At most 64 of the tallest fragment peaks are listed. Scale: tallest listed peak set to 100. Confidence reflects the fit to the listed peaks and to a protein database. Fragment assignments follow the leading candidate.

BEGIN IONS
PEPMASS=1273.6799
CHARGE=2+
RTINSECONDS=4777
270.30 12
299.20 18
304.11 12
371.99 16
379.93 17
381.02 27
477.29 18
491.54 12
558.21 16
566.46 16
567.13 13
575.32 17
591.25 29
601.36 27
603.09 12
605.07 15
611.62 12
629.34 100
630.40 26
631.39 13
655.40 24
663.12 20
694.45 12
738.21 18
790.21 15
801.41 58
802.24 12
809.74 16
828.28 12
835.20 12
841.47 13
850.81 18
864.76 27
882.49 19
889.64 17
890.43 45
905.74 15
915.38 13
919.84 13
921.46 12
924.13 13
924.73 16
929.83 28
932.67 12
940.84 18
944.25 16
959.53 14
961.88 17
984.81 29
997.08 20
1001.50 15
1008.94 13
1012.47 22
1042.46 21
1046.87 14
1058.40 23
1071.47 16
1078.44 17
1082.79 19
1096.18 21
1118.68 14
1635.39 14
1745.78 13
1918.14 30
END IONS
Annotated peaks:
y6: 591.25
y8 +PI: 801.41
y19(2+): 959.53
y20(2+) +V: 1008.94
b7: 629.34
b10 +PGV: 882.49
a7: 601.36
y10 or b22(2+): 1042.46
b7+i: 630.40
y8+i: 802.24
Sequences that fit: {"KGGTVSVPGVYVGMGDKLPIGAAMNK": "highly likely"}
Modifications: none
Molecular formula: C112H188N30O33S2
Error: +2.2 ppm
Intensity explained: 25%
Protein: Glutathione-dependent formaldehyde dehydrogenase (HKX05_19815, A0A7Y7QYK4)
Position in protein: 301-326
Precursor neutral mass: 2545.345 Da
Order not fixed by the main ion series: K1-S6, P8-V10, Y11-L18, P19-I20, G21-K26

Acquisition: Species in the dataset: Rhizobium sp. Leaf68 and Sphingomonas sp. Leaf257. Digestion protease: trypsin. The instrument was Orbitrap Fusion, and the fragmentation method was HCD. MS2 resolution: low (0.5 m/z tolerance).